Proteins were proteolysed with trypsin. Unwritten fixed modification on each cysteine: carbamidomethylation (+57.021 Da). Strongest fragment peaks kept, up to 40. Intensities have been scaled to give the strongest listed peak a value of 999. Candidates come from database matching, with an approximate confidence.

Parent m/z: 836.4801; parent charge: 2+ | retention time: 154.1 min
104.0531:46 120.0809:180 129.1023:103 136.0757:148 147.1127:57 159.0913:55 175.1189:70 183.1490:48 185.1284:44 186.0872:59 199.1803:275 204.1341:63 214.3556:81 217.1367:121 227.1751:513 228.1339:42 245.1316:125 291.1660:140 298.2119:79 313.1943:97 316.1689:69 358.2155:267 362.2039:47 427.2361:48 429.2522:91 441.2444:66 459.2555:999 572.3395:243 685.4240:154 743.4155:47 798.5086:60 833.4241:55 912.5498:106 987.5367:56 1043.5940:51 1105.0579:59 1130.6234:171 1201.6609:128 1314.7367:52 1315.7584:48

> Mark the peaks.
y1 +K = 147.11; y2 +G = 204.13; y3 +S = 291.17; y4 +A = 362.20; y5 +P = 459.26; y6 +L = 572.34; y7 +L = 685.42; y8 +I = 798.51; y9 +N = 912.55; y10 +M = 1043.59; y11 +S = 1130.62; y12 +A = 1201.66; y13 +L = 1314.74; b2 +IL = 227.18; b3 +M = 358.22; b9 = 987.54; y1-H2O = 129.10; y5-H2O = 441.24; a2 = 199.18; int(LA) = 185.13; int(LM-CO) = 217.14; int(NI) = 228.13; int(LM) = 245.13; int(MLA) = 316.17; int(LMLA) = 429.25; imm(M) = 104.05

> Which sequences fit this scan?
1. ILMLASMNILLPASGK (almost certain)

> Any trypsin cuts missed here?
No missed cleavages.

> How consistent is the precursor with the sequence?
Error in ppm: -0.4 (calculated m/z 836.4804).

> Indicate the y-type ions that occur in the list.
y1, y2, y3, y4, y5, y6, y7, y8, y9, y10, y11, y12 and y13.

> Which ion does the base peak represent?
The peak at m/z 459.2555 is the ion y5, which here means the last 5 residues (PASGK), charge 1+.